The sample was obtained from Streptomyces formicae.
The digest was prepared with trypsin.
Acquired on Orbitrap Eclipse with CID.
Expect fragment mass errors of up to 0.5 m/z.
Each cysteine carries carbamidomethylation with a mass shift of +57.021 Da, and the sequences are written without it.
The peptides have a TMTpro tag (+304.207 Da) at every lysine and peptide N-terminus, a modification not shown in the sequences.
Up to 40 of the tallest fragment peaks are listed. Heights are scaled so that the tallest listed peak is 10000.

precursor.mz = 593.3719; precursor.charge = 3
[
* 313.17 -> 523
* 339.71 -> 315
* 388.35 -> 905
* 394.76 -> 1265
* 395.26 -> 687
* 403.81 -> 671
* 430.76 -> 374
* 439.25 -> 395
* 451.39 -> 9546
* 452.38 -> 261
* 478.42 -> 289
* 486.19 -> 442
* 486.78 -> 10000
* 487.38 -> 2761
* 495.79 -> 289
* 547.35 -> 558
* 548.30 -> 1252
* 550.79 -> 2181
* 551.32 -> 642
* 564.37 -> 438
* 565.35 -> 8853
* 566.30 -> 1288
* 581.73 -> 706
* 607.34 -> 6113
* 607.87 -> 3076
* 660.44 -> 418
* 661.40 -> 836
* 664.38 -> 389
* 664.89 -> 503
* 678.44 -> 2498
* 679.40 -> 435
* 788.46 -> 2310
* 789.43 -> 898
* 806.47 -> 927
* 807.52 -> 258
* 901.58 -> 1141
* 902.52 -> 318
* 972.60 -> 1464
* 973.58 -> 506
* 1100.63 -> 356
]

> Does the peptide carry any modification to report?
None.

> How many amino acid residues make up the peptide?
Length: 10 residues.

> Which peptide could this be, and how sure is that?
LELQLAQLNK - near certain, 99%

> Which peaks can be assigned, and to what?
339.71 is y3(2+), 394.76 is b4(2+) or y4-H2O(2+), 403.81 is y4(2+), 439.25 is y5(2+), 451.39 is y1 or b5(2+), 486.78 is b6(2+), 495.79 is y6(2+), 548.30 is y2-NH3, 550.79 is b7(2+), 565.35 is y2, 566.30 is y2 isotope, 607.34 is b8(2+), 661.40 is y3-NH3, 664.38 is b9(2+), 678.44 is y3, 679.40 is y3 isotope, 788.46 is b4, 806.47 is y4, 807.52 is y4 isotope, 901.58 is b5, 902.52 is b5 isotope, 972.60 is b6, 1100.63 is b7

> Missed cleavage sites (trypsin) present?
It has none.

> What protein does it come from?
PspA/IM30 family protein (KY5_2152c, A0A291Q5U6), residues 54 to 63.

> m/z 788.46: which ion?
The ion observed at m/z 788.46 is b4. It represents the first 4 residues (LELQ), charge 1+.